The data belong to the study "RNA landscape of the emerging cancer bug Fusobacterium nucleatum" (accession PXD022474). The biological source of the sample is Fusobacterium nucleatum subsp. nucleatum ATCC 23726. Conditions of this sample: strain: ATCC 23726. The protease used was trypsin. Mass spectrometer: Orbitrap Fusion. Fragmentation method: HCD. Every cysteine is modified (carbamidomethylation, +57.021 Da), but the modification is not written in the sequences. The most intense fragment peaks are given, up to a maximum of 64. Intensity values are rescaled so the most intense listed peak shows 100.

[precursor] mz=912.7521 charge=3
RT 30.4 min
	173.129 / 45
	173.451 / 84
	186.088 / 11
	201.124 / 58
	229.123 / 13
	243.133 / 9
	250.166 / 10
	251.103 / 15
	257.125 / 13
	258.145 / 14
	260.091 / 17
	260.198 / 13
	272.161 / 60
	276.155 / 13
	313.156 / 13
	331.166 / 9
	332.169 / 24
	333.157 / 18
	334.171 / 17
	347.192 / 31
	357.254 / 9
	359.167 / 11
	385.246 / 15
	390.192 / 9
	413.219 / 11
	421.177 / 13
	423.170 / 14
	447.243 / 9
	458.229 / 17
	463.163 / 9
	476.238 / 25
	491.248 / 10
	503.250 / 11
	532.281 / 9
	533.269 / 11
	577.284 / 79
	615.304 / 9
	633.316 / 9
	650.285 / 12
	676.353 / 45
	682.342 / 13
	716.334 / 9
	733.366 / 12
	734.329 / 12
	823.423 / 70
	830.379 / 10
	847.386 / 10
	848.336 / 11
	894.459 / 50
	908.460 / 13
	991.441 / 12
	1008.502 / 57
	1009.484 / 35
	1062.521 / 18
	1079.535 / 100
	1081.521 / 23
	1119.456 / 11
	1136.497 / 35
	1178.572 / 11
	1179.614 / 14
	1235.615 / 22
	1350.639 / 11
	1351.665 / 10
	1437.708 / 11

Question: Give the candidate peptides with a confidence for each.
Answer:
1) TVAIM[+15.9949]SNNSSDYSDGVANAFVTEAEK [confident]

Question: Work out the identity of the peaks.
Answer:
- y2, 276.155
- y3, 347.192
- y4, 476.238
- y5, 577.284
- y6, 676.353
- y7, 823.423
- y8, 894.459
- y9, 1008.502
- y10, 1079.535
- y12, 1235.615
- y13, 1350.639
- y14, 1437.708
- b2, 201.124
- b3, 272.161
- b4, 385.246
- b5, 532.281
- b7, 733.366
- b11, 1136.497
- y2-H2O, 258.145
- y4-H2O, 458.229
- y10-NH3, 1062.521
- b7-NH3, 716.334
- b8-NH3, 830.379
- b11-NH3, 1119.456
- a2, 173.129
- int. AN, 186.088
- int. YS, 251.103
- int. ANA, 257.125
- int. SDG, 260.091
- int. NAF, 333.157
- int. M[+15.9949]SNN, 463.163

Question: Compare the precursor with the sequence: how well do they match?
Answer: The mass error is +4.1 ppm, as the calculated m/z is 912.7483.

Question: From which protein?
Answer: Receptor family ligand-binding protein (HMPREF0397_0475, D5RB90), residues 171 to 196.